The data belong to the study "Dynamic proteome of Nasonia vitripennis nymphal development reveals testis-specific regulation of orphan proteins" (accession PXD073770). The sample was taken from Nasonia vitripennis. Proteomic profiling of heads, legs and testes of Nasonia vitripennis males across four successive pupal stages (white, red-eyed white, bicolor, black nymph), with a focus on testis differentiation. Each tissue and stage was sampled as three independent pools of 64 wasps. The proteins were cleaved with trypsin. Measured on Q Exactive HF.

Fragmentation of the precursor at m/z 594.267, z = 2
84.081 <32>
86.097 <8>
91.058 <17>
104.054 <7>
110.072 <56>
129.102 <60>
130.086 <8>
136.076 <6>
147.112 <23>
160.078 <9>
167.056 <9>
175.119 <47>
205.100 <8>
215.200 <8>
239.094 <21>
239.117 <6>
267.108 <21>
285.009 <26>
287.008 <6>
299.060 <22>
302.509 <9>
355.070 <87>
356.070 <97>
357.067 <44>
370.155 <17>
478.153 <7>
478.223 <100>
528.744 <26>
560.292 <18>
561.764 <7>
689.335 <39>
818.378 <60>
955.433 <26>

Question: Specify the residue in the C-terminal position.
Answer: Residue: arginine (R).

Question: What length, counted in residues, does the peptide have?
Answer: It has 9 residues.

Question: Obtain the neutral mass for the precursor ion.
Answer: It comes to 1186.519 Da, via (m/z − 1.00728) × 2.

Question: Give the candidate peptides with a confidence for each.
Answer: MTHEEFTHR
Probability: 0.99
Other contenders: none close

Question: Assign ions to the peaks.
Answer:
175.119: y1
560.292: y4
689.335: y5
818.378: y6
955.433: y7
478.223: y7^2+
528.744: y8^2+
370.155: b3
205.100: a2
267.108: HE internal
104.054: imm M
110.072: imm H